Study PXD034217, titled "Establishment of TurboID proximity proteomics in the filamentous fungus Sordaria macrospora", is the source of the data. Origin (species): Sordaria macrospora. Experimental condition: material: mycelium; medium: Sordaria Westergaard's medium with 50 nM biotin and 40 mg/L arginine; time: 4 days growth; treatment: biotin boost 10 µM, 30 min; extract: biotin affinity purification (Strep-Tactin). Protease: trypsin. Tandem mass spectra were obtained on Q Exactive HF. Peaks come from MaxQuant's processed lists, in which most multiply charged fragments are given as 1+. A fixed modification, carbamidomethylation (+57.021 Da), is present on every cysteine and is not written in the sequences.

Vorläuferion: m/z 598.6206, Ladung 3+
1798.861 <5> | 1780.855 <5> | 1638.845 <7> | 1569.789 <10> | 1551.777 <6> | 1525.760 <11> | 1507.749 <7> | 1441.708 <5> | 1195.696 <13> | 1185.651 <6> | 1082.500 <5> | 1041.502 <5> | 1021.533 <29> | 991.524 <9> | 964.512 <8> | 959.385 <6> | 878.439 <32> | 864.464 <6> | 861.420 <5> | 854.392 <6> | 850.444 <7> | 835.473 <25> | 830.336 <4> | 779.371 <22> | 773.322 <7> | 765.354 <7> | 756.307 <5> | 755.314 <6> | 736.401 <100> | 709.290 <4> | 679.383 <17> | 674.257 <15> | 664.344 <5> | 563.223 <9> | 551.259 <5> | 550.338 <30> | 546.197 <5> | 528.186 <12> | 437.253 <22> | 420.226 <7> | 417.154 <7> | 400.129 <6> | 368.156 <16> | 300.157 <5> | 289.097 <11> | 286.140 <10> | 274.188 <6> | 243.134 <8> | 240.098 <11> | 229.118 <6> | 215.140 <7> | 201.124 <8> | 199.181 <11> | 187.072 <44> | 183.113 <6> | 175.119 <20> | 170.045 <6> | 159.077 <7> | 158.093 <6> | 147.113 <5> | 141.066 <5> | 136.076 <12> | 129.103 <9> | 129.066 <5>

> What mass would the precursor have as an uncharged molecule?
In daltons, 1792.840, from (m/z − 1.00728) × 3.

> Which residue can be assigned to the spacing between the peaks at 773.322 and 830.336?
The interval measures 57.014 and matches glycine (G), residue mass 57.021.

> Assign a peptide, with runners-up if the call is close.
1. EQQCQVGEVGEIYVR	0.99

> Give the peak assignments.
136.076,imm. Y
158.093,y1-NH3
159.077,internal GE-CO
175.119,y1
187.072,internal GE
201.124,internal EV-CO
215.140,internal EI-CO
229.118,internal EV
240.098,b2-H2O
243.134,internal EI
274.188,y2
286.140,internal VGE
289.097,internal QC
300.157,internal GEI
368.156,b3-H2O
417.154,internal QQC
420.226,y3-NH3
437.253,y3
528.186,b4-H2O
546.197,b4
550.338,y4
674.257,b5
679.383,y5
736.401,y6
755.314,b6-H2O
756.307,b6-NH3
773.322,b6
830.336,b7
835.473,y7
959.385,b8
964.512,y8
1021.533,y9

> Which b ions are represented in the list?
b4, b5, b6, b7 and b8.